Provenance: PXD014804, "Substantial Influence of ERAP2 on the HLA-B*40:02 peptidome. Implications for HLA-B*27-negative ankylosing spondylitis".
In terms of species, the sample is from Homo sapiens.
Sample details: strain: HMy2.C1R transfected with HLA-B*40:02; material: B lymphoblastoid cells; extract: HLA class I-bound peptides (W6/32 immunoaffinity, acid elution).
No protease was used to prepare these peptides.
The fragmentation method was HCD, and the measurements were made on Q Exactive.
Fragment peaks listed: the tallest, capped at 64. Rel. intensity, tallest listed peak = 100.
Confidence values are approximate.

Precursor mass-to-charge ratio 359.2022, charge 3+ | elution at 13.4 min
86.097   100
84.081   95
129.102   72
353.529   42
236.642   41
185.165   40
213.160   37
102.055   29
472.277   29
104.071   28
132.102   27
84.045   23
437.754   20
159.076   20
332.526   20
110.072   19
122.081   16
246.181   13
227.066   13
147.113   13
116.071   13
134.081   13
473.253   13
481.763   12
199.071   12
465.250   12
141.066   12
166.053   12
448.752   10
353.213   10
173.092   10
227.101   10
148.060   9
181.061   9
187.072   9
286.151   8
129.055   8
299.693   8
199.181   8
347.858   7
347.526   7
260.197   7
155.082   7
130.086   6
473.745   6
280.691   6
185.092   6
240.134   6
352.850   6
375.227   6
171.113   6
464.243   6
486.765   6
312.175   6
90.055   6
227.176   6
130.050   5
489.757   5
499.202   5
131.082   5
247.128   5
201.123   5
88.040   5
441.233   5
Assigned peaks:
ion	m/z
y1 +L	132.102
y2 +K	260.197
y5^2+ +ATK	280.691
y8-H2O^2+	465.250
b2-H2O	240.134
b3-H2O^2+	185.092
b4-NH3	499.202
b8-NH3^2+	464.243
prec-NH3^3+	353.529
Imm-E-H2O	84.045
Imm-K-NH3	84.081
Imm-L/I	86.097
Imm-E	102.055
Putative IDs:
  KEEEATKKL (uncertain, 55%)
  TGGSVDIISVK (outside chance, 10%)
The fragments do not clearly separate these candidates.
Measured neutral mass: 1074.585 Da